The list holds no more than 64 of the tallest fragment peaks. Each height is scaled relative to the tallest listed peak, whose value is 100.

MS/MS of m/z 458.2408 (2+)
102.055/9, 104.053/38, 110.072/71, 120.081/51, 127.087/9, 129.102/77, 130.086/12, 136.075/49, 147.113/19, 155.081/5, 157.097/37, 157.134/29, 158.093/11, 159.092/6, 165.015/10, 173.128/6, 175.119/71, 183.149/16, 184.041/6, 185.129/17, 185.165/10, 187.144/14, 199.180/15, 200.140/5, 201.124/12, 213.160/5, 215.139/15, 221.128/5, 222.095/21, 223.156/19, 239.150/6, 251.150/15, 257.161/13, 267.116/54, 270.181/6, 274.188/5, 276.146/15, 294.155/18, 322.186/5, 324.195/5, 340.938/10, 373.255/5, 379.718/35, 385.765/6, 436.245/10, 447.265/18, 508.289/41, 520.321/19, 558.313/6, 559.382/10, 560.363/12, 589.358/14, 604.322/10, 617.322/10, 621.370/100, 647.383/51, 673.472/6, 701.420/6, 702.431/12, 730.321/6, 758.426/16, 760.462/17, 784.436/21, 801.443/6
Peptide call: MYTFVVR
Confidence in the match: 99%
Modifications: none
Calculated monoisotopic mass: 914.4684 Da
Precursor mass error: -1.5 ppm
Bond coverage: 6 of 6
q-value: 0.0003
From protein: Tubulin--tyrosine ligase (TTL, Q8NG68)
Position in protein: 1-7
Measured neutral mass: 914.467 Da
Matched peaks:
  104.053 imm. M
  120.081 imm. F
  136.075 imm. Y
  158.093 y_1-17
  175.119 y_1
  257.161 y_2-17
  267.116 a_2
  274.188 y_2
  373.255 y_3
  520.321 y_4
  621.370 y_5
  784.436 y_6

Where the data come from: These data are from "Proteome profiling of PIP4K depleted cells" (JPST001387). The sample was sourced from Homo sapiens. Sample conditions: strain: U2OS; material: cells. Digestion protease: trypsin. The peptides were measured on Q Exactive.